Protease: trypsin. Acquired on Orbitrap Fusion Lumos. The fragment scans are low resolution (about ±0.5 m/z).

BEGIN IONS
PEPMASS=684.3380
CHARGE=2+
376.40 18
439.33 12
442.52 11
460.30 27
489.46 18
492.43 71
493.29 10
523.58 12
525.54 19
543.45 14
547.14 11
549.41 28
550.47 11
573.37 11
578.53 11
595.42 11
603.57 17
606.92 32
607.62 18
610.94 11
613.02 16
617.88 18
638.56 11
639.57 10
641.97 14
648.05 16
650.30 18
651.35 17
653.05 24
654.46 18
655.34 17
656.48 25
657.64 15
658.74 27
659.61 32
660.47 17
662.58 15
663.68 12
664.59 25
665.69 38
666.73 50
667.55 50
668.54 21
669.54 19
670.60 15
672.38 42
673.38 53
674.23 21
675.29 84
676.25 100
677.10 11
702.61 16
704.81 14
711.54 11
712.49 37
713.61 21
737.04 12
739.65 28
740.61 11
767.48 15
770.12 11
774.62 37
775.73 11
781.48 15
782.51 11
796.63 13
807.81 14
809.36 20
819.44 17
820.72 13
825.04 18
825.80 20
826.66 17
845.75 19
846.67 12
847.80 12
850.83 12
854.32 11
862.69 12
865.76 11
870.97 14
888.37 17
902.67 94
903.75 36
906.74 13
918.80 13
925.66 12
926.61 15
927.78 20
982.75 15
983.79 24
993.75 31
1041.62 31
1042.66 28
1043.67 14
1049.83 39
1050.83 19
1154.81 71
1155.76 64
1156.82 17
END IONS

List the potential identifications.
NVLDTIYGDTEK
Confidence: 99%

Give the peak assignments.
b4	442.52
y4	492.43
y4 13C	493.29
b5	543.45
y5	549.41
y5 13C	550.47
b6	656.48
precursor-H2O++	675.29
y6	712.49
y6 13C	713.61
y8	926.61
y9	1041.62
y10	1154.81
y10 13C	1155.76

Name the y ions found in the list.
y4, y5, y6, y8, y9 and y10.

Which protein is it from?
ATP synthase delta chain, chloroplastic (SELMODRAFT_159770, D8SZW1), residues 81 to 92 (not unique: other genes encoding it, 1).

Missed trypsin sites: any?
It has none.

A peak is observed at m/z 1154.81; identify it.
m/z 1154.81: y10, the last 10 residues (LDTIYGDTEK), charge 1+.